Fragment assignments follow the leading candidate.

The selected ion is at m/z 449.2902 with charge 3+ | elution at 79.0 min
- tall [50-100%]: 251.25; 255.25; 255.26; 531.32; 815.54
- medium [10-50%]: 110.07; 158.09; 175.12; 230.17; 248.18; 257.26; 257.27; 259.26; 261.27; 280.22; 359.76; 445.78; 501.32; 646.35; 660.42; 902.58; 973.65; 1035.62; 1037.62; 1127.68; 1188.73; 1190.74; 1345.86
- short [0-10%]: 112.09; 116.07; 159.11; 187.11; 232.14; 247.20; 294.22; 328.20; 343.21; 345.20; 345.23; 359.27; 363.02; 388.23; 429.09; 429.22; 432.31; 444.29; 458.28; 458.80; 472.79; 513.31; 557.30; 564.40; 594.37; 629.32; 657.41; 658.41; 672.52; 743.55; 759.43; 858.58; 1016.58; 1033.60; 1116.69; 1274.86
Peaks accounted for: R-NH3 immonium = 112.09 | y(1)-NH3 = 158.09 | y(1) = 175.12 | whole tag = 230.17 | y(2) = 232.14 | b(1)^2 = 294.22 | y(3)-NH3 = 328.20 | y(3) = 345.23 | y(4) = 444.29 | y(5)-H2O = 513.31 | y(5) = 531.32 | y(6)-NH3 = 629.32 | y(6) = 646.35 | a(2) = 672.52 | y(7) = 759.43 | b(3) = 815.54 | b(4) = 902.58 | precursor = 1345.86
Putative peptide: (tmt)-K(tmt)LN(deam)SVLGR
Certainty: 99%
PTMs: a TMT 6/10/11-plex tag on the N-terminus, a TMT 6/10/11-plex tag on K1 and deamidation on N3 | Formula: C54[13C]8H110N14[15N]2O16 | Matched intensity: 35% | Cleavages seen: 7 of 7 | Observed mass: 1344.849 Da

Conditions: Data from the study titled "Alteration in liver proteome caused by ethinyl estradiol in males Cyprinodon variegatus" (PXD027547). Sample species: Cyprinodon variegatus. Experimental condition: run type: fraction series; material: liver; sex: male; TMT mix: 5 ethinyl estradiol 100 ng/L pools and 5 solvent control (DMSO) pools; time: 7 days exposure. The protease used was trypsin. Measurements were performed with LTQ Orbitrap Elite as the instrument.